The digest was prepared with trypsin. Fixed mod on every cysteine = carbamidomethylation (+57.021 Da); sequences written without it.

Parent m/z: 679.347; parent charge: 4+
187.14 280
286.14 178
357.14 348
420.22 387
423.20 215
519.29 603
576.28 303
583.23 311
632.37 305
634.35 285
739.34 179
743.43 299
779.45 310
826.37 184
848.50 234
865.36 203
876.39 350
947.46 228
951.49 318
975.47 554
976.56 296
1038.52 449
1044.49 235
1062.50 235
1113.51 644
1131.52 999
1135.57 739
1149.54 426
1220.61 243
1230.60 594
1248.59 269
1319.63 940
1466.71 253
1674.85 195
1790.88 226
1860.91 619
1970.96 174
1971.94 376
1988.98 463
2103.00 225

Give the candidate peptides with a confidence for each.
#1 TLTGHDHNVSSVAFLPSGDFLVSASR [99%]

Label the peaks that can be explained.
{"420.22": "y4", "519.29": "y5", "632.37": "y6", "779.45": "y7", "951.49": "y9", "1038.52": "y10", "1135.57": "y11", "876.39": "b8", "975.47": "b9", "1062.50": "b10", "1149.54": "b11", "1248.59": "b12", "1319.63": "b13", "1466.71": "b14", "1044.49": "b10-H2O", "1131.52": "b11-H2O", "1230.60": "b12-H2O", "187.14": "a2", "947.46": "a9", "1220.61": "a12", "357.14": "int. PSGD"}

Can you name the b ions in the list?
b8, b9, b10, b11, b12, b13 and b14.

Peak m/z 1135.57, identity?
Peak at m/z 1135.57, assigned y11: the last 11 residues (PSGDFLVSASR), charge 1+.

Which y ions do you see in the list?
y4, y5, y6, y7, y9, y10 and y11.